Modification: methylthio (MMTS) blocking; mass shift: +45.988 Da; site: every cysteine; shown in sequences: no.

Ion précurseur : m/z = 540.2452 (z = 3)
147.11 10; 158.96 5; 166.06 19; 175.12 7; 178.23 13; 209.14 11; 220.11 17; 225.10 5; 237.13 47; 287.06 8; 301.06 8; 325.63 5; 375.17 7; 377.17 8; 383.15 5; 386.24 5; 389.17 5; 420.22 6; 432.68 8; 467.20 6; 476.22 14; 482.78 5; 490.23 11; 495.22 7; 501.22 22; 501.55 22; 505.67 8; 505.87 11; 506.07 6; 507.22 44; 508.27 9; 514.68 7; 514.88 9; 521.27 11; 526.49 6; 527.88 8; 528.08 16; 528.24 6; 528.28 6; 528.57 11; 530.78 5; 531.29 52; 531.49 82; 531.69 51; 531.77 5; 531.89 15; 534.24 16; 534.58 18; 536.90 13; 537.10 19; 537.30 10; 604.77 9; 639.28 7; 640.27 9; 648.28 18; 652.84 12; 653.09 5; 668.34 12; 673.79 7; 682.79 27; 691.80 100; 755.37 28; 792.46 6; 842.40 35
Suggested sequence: VHSSGGDHSSFTSGTR - 0.99
Mods: none; Calculated monoisotopic mass: 1617.7132 Da; Error: +0.4 ppm; From protein: Zinc finger protein 318 (Znf318, Q99PP2); Residues: 316-331; Species: Mus musculus; Measured neutral mass: 1617.714 Da; Order taken from the database: G5-D7, S13-T15
Labelled peaks: y1 175.12, a2 209.14, int. HS 225.10, b2 237.13, b8²⁺ 389.17, y4 420.22, b9²⁺ 432.68, b10-H2O²⁺ 467.20, y9²⁺ 490.23, y15³⁺ 507.22, y5 521.27, prec-H2O³⁺ 534.24, prec-H2O³⁺ isotope 534.58, y12²⁺ 604.77, y13-H2O²⁺ 639.28, b7 640.27, y13²⁺ 648.28, y6 668.34, y14-H2O²⁺ 682.79, y14²⁺ 691.80, y7 755.37, y8 842.40

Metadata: Species sampled: Mus musculus. The study asks how Fgf/Erk signalling inhibition in mouse trophoblast stem cells turns the repressor Erf into a partner of the NCoR1/2 co-repressor complex to drive differentiation. Flag-tagged Erf or Tbl1x was pulled down from nuclear extracts of PD0325901-treated cells and interactors were identified by mass spectrometry. These two runs are Tbl1x-3xFlag pull-downs after PD treatment. Sample details: strain: TSGFP trophoblast stem cell line; material: trophoblast stem cells; genotype: Tbl1x-3xFlag overexpression; treatment: PD0325901; dose: 3 µM; extract: anti-FLAG co-immunoprecipitation of nuclear extract, on-bead digest; method: Orbitrap Fusion Lumos. Digestion: trypsin. Spectra were acquired by HCD fragmentation.